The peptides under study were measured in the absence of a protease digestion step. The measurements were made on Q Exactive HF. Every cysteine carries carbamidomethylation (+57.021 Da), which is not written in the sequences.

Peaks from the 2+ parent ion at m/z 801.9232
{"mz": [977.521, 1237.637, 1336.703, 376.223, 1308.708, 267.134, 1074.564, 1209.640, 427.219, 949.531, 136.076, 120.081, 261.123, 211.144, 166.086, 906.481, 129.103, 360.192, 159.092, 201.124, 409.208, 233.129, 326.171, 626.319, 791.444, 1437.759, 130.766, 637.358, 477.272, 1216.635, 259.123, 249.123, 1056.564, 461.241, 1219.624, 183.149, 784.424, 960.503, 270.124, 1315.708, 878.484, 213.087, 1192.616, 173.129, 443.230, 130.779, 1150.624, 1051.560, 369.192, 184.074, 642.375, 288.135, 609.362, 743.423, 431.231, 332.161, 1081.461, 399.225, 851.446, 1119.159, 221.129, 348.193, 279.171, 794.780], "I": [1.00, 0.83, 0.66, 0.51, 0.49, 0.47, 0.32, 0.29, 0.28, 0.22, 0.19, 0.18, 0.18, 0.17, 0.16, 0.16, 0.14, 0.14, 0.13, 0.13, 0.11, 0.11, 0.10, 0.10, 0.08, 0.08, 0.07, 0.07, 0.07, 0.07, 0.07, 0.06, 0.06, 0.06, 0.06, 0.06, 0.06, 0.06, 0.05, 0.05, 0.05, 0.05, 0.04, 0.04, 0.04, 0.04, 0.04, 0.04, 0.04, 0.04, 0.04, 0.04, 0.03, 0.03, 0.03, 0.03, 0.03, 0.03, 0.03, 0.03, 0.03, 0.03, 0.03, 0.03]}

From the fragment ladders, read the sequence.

With m/z 801.9232 and charge 2+, the precursor has a neutral mass of 1601.832 Da.

We read the y series from the C-terminus, starting from water plus a proton (19.018):
y1 166.086: +147.068 = F
y2 267.134: +101.048 = T
y? 626.319: +359.185 = an unread stretch
y? 1216.635: +590.316 = an unread stretch
y? 1315.708: +99.073 = V
MH+ exceeds the last y ion by 287.13, corresponding to maybe M + R, or T + W; order not shown

With a proton (1.007) as the starting point, the b ladder from the N-terminus reads:
b2 288.135: +287.128 = maybe M + R, or T + W; order not shown
b? 642.375: +354.240 = an unread stretch
b? 743.423: +101.048 = T
b? 906.481: +163.058 = Y
b? 977.521: +71.040 = A
b? 1074.564: +97.043 = P
b? 1237.637: +163.073 = Y
b? 1336.703: +99.066 = V
b? 1437.759: +101.056 = T
From the last b ion to the whole peptide (MH+, less water): 147.07 = F

Given the precursor mass, the b ion at 642.375 and the y ion at 1216.635 break bonds that are 255.16 apart: maybe R + V; order not shown

Sequence with mass gaps: [gap 287.128]V[gap 255.16]TYAPYVTF.

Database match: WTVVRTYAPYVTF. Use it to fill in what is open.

- WT: calculated 287.127, observed 287.128
- VR: calculated 255.170, observed 255.16
Its calculated mass is 1601.824 Da, and the precursor gives 1601.832.

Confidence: almost certain
Fragment assignments:
166.086 → y1 +F
267.134 → y2 +T
626.319 → y5 +PYV
1216.635 → y10
1315.708 → y11 +V
288.135 → b2 +WT
642.375 → b5 +VVR
743.423 → b6 +T
906.481 → b7 +Y
977.521 → b8 +A
1074.564 → b9 +P
1237.637 → b10 +Y
1336.703 → b11 +V
1437.759 → b12 +T
249.123 → y2-H2O
348.193 → y3-H2O
270.124 → b2-H2O
369.192 → b3-H2O
960.503 → b8-NH3
1056.564 → b9-H2O
1219.624 → b10-H2O
878.484 → a7
949.531 → a8
1209.640 → a10
1308.708 → a11
173.129 → int. TV-CO
201.124 → int. TV
233.129 → int. PY-CO
261.123 → int. PY
332.161 → int. YAP
360.192 → int. PYV
431.231 → int. APYV
461.241 → int. PYVT
120.081 → F immonium
136.076 → Y immonium
159.092 → W immonium